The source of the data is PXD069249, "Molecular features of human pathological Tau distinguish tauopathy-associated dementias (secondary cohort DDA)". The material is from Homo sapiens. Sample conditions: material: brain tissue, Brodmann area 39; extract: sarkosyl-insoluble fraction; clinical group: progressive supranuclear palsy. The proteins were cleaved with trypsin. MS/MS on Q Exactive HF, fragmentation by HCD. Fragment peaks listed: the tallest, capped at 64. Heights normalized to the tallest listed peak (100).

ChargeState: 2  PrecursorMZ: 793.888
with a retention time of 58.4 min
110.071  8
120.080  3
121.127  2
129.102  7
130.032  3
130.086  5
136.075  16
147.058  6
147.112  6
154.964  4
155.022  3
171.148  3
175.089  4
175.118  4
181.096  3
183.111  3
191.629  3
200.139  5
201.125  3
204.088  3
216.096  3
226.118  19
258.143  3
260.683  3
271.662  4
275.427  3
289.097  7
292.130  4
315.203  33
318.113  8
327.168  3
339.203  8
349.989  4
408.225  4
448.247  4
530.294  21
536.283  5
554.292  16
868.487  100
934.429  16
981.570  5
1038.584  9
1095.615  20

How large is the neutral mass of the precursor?
The expression (m/z − 1.00728) × 2 evaluates to 1585.761 Da.

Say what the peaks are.
129.10 y1-H2O; 130.09 y1-NH3; 147.11 y1; 175.09 a2; 200.14 y2-H2O; 201.13 y2-NH3; 216.10 internal SQ; 226.12 internal PQ; 289.10 internal C[+71.0371]GG; 315.20 y3; 318.11 b3; 339.20 internal LPQ; 530.29 y5; 554.29 internal PQISQ; 868.49 y8; 981.57 y9; 1038.58 y10; 1095.62 y11

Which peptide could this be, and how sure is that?
MADC[+71.0371]GGLPQISQPAK, probability 99%

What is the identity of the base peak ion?
The peak at m/z 868.487 is assigned to y8, which represents the last 8 residues (PQISQPAK), charge 1+.

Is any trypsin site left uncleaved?
None were missed.

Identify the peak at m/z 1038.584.
For m/z 1038.584, the assignment is y10: the last 10 residues (GLPQISQPAK), charge 1+.